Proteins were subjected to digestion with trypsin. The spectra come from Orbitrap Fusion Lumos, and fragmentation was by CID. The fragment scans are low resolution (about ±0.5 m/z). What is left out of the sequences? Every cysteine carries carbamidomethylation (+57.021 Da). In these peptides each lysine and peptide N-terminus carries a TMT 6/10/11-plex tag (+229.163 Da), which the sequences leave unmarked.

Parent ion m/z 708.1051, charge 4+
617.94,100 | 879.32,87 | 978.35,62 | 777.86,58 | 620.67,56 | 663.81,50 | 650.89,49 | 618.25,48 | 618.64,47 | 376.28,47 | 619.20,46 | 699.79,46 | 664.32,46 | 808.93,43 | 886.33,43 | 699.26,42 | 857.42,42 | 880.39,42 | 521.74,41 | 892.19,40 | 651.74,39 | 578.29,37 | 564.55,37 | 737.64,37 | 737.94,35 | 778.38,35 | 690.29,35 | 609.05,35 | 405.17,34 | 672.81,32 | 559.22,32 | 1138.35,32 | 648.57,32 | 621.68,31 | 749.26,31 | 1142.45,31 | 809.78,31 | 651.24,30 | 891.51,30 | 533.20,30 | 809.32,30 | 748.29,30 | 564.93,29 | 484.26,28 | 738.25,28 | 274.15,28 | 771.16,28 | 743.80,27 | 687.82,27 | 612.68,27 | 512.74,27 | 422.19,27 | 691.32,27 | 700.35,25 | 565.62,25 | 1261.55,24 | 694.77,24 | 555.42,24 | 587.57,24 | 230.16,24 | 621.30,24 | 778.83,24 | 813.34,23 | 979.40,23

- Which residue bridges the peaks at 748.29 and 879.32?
  The gap amounts to 131.03; the matching residue is methionine (M) at residue mass 131.04.

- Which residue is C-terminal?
  R = arginine.

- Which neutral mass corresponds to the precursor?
  Result 2828.391 Da; calc: (m/z − 1.00728) × 4.

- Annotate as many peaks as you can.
  y3 (405.17), y6 (748.29), y7 (879.32), y8 (978.35), y9 (1138.35), y12²⁺ (743.80), b5 (771.16), b6 (886.33), b8²⁺ (672.81), b10²⁺ (777.86), b11³⁺ (564.93), b12³⁺ (618.25), b13³⁺ (651.24), b15³⁺ (737.94), b17³⁺ (809.32), a3 (559.22), y11²⁺ or b14³⁺ (694.77), y7 isotope (880.39), y8 isotope (979.40)

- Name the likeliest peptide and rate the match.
  - EMPPSDKTPLHCVMEVDTER: confident

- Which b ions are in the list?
  b5, b6, b8, b10, b11, b12, b13, b15 and b17.

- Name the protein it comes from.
  ATP-binding cassette sub-family F member 2 (ABCF2, Q9UG63, Homo sapiens), residues 150 to 169.